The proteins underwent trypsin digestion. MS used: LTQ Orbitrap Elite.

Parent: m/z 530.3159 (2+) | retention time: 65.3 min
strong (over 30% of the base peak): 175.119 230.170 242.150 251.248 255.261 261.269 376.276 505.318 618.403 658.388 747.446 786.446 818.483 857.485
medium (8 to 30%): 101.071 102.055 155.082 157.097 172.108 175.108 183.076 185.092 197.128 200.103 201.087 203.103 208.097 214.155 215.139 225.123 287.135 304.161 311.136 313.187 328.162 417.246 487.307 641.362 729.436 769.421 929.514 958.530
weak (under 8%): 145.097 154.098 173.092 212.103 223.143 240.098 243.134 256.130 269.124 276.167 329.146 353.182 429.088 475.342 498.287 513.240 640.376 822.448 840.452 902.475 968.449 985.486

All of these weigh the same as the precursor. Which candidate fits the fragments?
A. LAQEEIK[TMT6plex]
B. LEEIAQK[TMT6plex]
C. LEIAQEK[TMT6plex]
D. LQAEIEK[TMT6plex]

Candidate D. Looking at matched b and y ions, we get 4 for A, 2 for B, 3 for C and 7 for D.

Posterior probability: 99%
Annotated peaks: {"376.276": "y(1) +K[TMT6plex]", "505.318": "y(2) +E", "618.403": "y(3) +I", "747.446": "y(4) +E", "818.483": "y(5) +A", "242.150": "b(2) +LQ", "313.187": "b(3) +A", "487.307": "y(2)-H2O", "729.436": "y(4)-H2O", "929.514": "y(6)-NH3", "225.123": "b(2)-NH3", "214.155": "a(2)", "311.136": "internal QAE-H2O", "329.146": "internal QAE", "101.071": "imm Q", "102.055": "imm E", "230.170": "whole tag"}